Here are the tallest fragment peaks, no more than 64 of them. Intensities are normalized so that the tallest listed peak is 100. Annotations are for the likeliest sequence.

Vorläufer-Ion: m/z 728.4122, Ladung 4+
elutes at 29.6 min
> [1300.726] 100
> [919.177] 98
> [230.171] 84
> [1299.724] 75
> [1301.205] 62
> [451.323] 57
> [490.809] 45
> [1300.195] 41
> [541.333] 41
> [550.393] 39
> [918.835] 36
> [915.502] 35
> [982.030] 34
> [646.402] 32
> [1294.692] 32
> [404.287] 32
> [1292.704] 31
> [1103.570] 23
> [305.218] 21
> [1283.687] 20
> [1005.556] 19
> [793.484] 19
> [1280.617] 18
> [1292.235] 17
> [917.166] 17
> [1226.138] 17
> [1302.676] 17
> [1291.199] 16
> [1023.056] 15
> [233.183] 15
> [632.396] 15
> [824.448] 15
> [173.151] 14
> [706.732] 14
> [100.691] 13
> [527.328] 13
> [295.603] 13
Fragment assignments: 305.22: cleaved tag, 451.32: y(1), 490.81: b(3)++, 541.33: b(4)++, 550.39: y(2), 646.40: b(6)++, 706.73: b(13)+++, 793.48: y(4), 915.50: y(13)++, 1005.56: y(6), 1023.06: y(15)++
Assignment: [TMTpro]-K[TMTpro]ENTPLLNC[Carbamidomethyl]ARPDQDVK[TMTpro] (confidence 90%)
Theoretical neutral mass: 2909.6215 Da
Mass error: -0.6 ppm
Bonds covered: 8 of 16
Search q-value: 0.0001
From protein: Ephrin-B2 (Efnb2, P52800)
Location: 96-112
Precursor neutral mass: 2909.620 Da

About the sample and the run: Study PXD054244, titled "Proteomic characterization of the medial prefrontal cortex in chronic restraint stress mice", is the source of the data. Material from Mus musculus was analysed. Digest: trypsin. Note that the instrument was Orbitrap Fusion Lumos.